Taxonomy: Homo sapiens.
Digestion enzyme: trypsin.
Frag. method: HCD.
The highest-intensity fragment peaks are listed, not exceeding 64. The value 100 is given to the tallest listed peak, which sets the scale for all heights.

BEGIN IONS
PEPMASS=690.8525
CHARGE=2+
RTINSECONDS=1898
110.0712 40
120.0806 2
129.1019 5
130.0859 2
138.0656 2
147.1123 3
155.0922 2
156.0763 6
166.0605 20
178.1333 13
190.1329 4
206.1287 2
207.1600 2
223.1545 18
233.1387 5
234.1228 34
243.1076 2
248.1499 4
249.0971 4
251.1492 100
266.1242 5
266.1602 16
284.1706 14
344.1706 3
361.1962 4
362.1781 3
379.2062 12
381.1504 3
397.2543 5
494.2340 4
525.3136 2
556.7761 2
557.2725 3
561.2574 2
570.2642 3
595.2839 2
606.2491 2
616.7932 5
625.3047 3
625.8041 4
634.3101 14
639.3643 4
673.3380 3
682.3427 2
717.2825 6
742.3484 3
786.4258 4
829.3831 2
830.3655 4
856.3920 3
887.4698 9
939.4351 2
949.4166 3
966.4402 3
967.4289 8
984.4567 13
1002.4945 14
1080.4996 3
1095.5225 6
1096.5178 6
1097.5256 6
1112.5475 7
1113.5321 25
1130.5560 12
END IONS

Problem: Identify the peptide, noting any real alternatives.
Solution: LHQDTFNQLHK
Chance of being right: 99%
Competing matches: none found

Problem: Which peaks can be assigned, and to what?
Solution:
| m/z | ion |
|---|---|
| 110.0712 | H immonium |
| 120.0806 | F immonium |
| 129.1019 | y1-H2O+ |
| 130.0859 | y1-NH3+ |
| 147.1123 | y1+ |
| 223.1545 | a2+ |
| 233.1387 | b2-H2O+ |
| 243.1076 | NQ internal |
| 251.1492 | b2+ |
| 266.1242 | HQ internal |
| 266.1602 | y2-H2O+ |
| 284.1706 | y2+ |
| 361.1962 | b3-H2O+ |
| 362.1781 | b3-NH3+ |
| 379.2062 | b3+ |
| 381.1504 | HQD internal |
| 397.2543 | y3+ |
| 494.2340 | b4+ |
| 525.3136 | y4+ |
| 556.7761 | y9-H2O++ |
| 557.2725 | y9-NH3++ |
| 595.2839 | b5+ |
| 625.3047 | y10-H2O++ |
| 625.8041 | y10-H2O++ M+1 |
| 634.3101 | y10++ |
| 682.3427 | precursor-NH3++ |
| 742.3484 | b6+ |
| 786.4258 | y6+ |
| 856.3920 | b7+ |
| 887.4698 | y7+ |
| 966.4402 | b8-H2O+ |
| 967.4289 | b8-NH3+ |
| 984.4567 | b8+ |
| 1002.4945 | y8+ |
| 1080.4996 | b9-NH3+ |
| 1097.5256 | b9+ |
| 1112.5475 | y9-H2O+ |
| 1113.5321 | y9-NH3+ |
| 1130.5560 | y9+ |

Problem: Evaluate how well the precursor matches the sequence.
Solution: -3.0 ppm, based on a calculated m/z of 690.8546.

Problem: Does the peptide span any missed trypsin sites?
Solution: Missed cleavages: none.

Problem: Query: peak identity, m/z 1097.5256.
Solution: Assignment for m/z 1097.5256: b9+, i.e. the first 9 residues (LHQDTFNQL), charge 1+.